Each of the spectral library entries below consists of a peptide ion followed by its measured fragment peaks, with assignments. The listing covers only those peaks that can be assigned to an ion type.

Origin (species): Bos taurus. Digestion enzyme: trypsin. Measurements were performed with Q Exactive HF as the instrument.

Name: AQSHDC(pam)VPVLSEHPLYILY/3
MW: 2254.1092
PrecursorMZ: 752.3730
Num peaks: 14
182.081 658 y1
295.165 300 y2
374.205 118 internal PLY
539.216 114 b5
663.345 96 internal PVLSEH
713.264 83 b6
737.838 140 b13++
738.336 216 b13++ iso1
812.332 274 b7
842.906 246 b15++
843.408 314 b15++ iso1
924.443 999 b16++
1008.452 91 b9
1337.605 200 b12
Confidence: 99%

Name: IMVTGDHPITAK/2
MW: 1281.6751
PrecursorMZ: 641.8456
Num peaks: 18
110.071 128 H immonium
129.102 204 y1-H2O
130.086 125 y1-NH3
147.112 190 y1
201.124 100 y2-NH3
217.137 999 a2
245.132 871 b2
319.198 123 y3
411.161 89 internal TGDH
470.247 269 y9++
519.784 325 y10++
529.329 277 y5
585.302 80 y11++
666.383 176 y6
838.435 181 y8
939.487 522 y9
1021.531 213 y10-NH3
1038.557 432 y10
Confidence: 99%

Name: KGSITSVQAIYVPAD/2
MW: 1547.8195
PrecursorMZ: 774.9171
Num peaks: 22
136.076 264 Y immonium
169.097 369 b2-NH3
185.127 26 internal AI
197.129 23 internal VP
205.081 53 y2
240.133 45 internal GSI-H2O
258.143 56 internal GSI
277.157 28 internal IY
284.125 34 y3-H2O
297.155 43 internal SVQ-H2O
302.134 999 y3
302.173 50 internal SIT
315.166 51 internal SVQ
401.203 81 y4
436.744 80 b9++
493.288 35 b10++
673.382 38 b7
872.483 145 b9
985.565 176 b10
1062.538 78 y10
1148.632 162 b11
1247.702 195 b12
Confidence: 99%